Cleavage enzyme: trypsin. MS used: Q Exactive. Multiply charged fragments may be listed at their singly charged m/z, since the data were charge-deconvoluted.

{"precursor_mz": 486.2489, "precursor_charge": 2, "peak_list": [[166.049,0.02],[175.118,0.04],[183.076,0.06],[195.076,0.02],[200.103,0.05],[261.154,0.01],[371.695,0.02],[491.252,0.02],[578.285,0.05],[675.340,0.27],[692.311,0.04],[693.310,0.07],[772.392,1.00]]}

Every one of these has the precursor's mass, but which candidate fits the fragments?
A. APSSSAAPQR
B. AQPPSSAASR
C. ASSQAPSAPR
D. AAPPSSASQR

B fits best. Looking at matched b and y ions, we get 1 for A, 6 for B, 1 for C and 1 for D.

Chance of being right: 99%
Identified fragments: 772.392: y8, 675.340: y7, 693.310: b8-NH3, 183.076: b2-NH3, 200.103: b2, 578.285: y6, 175.118: y1, 491.252: y5